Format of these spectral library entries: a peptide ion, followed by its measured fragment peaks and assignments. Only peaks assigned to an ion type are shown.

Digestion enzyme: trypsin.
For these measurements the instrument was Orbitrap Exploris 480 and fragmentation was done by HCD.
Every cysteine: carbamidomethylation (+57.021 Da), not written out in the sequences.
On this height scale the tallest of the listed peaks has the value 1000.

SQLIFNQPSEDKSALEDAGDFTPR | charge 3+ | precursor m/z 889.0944
216.10 (1000) [b(2)]
272.17 (80) [y(2)]
329.18 (731) [b(3)]
442.27 (171) [b(4)]
520.29 (132) [y(4)]
692.33 (137) [y(6)]
763.37 (208) [y(7)]
831.43 (81) [b(7)]
878.39 (236) [y(8)]
917.93 (398) [y(17) 2+]
973.44 (143) [y(18)-NH3 2+]
1007.44 (192) [y(9)]
1038.98 (165) [y(19) 2+]
1112.52 (471) [y(20) 2+]
1120.53 (138) [y(10)]
1169.06 (229) [y(21) 2+]
1191.57 (88) [y(11)]
1225.59 (145) [y(22) 2+]
1278.60 (100) [y(12)]
Match probability: 99%

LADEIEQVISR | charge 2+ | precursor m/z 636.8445
175.12 (95) [y(1)]
262.15 (62) [y(2)]
300.15 (63) [b(3)]
358.16 (81) [internal-DEI]
375.23 (85) [y(3)]
401.20 (86) [a(4)]
429.19 (121) [b(4)]
474.30 (69) [y(4)]
731.40 (1000) [y(6)]
844.49 (562) [y(7)]
1159.59 (188) [y(10)]
Match probability: 99%